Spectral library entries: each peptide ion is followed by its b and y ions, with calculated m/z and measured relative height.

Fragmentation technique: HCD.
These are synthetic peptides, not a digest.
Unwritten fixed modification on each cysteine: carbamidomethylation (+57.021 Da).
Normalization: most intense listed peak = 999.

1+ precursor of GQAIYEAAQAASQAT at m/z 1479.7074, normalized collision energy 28
```text
186.087; 16 b2
257.124; 99 b3
319.161; 21 y3
370.208; 94 b4
406.193; 52 y4
477.230; 105 y5
533.272; 75 b5
548.267; 164 y6
662.314; 166 b6
676.326; 340 y7
733.352; 305 b7
747.363; 300 y8
804.389; 618 b8
818.400; 246 y9
932.447; 527 b9
947.443; 61 y10
1003.484; 999 b10
1074.521; 752 b11
1110.506; 87 y11
1161.553; 282 b12
1223.590; 17 y12
1289.612; 280 b13
1360.649; 434 b14
```

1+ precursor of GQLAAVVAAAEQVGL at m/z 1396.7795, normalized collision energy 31
```text
186.087; 104 b2
189.123; 31 y2
288.192; 28 y3
299.171; 206 b3
370.208; 256 b4
416.250; 57 y4
441.246; 597 b5
540.314; 999 b6
545.293; 17 y5
639.382; 518 b7
687.367; 19 y7
710.420; 653 b8
758.404; 26 y8
781.457; 646 b9
852.494; 413 b10
857.473; 25 y9
981.536; 193 b11
1109.595; 87 b12
1208.663; 68 b13
```

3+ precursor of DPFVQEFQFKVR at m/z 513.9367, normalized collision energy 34
```text
175.119; 378 y1
201.645; 11 y3++
213.087; 689 b2
274.187; 286 y2
275.179; 80 y4++
339.208; 65 y5++
360.155; 707 b3
402.282; 364 y3
412.742; 336 y6++
459.224; 135 b4
477.264; 243 y7++
541.293; 852 y8++
549.351; 769 y4
587.282; 52 b5
590.827; 999 y9++
664.362; 572 y10++
677.409; 396 y5
712.888; 25 y11++
716.325; 77 b6
824.478; 437 y6
863.393; 16 b7
953.520; 457 y7
1081.579; 247 y8
1180.647; 15 y9
```

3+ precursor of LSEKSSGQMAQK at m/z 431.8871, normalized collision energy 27
```text
147.113; 138 y1
201.123; 55 b2
275.171; 40 y2
346.208; 153 y3
477.249; 197 y4
482.748; 234 y9++
547.269; 212 y10++
590.785; 999 y11++
662.329; 43 y6
749.361; 112 y7
817.405; 37 b8
836.393; 336 y8
964.488; 44 y9
```